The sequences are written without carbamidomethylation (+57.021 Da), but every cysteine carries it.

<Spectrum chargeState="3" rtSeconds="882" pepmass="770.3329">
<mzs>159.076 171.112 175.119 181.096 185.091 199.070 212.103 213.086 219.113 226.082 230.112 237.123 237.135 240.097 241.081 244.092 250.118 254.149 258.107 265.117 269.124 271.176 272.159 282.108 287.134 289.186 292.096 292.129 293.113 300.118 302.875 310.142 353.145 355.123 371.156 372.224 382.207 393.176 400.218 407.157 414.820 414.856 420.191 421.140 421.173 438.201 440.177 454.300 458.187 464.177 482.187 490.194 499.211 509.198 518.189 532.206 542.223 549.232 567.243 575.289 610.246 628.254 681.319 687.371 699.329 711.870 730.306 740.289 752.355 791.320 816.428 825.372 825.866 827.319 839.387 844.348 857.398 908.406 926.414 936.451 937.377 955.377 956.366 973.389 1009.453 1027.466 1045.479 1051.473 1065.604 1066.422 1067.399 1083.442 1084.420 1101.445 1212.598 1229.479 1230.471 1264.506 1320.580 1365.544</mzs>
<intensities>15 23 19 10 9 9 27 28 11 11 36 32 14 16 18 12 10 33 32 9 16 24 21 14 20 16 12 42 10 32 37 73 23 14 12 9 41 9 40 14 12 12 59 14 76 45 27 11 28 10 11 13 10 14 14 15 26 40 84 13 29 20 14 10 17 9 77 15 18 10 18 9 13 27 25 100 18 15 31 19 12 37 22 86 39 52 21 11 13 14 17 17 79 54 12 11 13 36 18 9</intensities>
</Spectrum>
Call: LGTQPDSASSTYQENYEQM[+31.9898]K, very likely, 90%
Chemical formula: C95H145N25O40S; Calculated mass: 2307.9801 Da; Precursor error: -1.4 ppm; Source protein: Methylcrotonoyl-CoA carboxylase beta chain, mitochondrial (Mccc2, Q3ULD5); Organism: Mus musculus; Measured neutral mass: 2307.977 Da; Residues the ladder does not order: L1-G2, P5-S7, A8-S9, M19-K20
Fragment annotation: 844.348 y(6), 973.389 y(7), 567.243 y(4), 1084.420 y(8)-NH3, 730.306 y(5), 421.173 y(3)-NH3, 310.142 y(2), 420.191 y(3)-H2O, 1101.445 y(8), 1027.466 b(11)-H2O, 438.201 y(3), 292.129 y(2)-H2O, 382.207 b(4)-H2O, 549.232 y(4)-H2O, 400.218 b(4), 1264.506 y(9), 230.112 TQ internal, 254.149 b(3)-H2O, 237.123 TY-CO internal, 258.107 QE internal, 300.118 PDS internal, 926.414 b(10)-H2O, 458.187 PDSAS internal, 213.086 PD internal, 827.319 y(6)-NH3, 212.103 TQ-H2O internal, 542.223 y(8)-H2O²⁺, 839.387 b(9)-H2O, 171.112 b(2), 956.366 y(7)-NH3, 1045.479 b(11), 272.159 b(3), 287.134 GTQ internal, 752.355 b(8)-H2O, 857.398 b(9), 1083.442 y(8)-H2O, 699.329 b(7), 240.097 QE-H2O internal, 269.124 GTQ-H2O internal, 159.076 GT internal, 407.157 ENY internal, 421.140 EQM[+31.9898] internal, 282.108 PDS-H2O internal, 681.319 b(7)-H2O, 371.156 PDSA internal, 292.096 QM[+31.9898] internal, 244.092 EN internal, 226.082 EN-H2O internal, 293.113 y(2)-NH3, 372.224 a(4), 1365.544 y(10), 185.091 PD-CO internal, 393.176 TYQ internal, 265.117 TY internal

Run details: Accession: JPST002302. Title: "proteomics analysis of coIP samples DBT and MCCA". The sample was taken from Mus musculus. Conditions of this sample: genotype: wild type; treatment: anti-MCCA antibody pull-down. Proteins were proteolysed with trypsin. MS2 spectra: HCD, acquired on Q Exactive.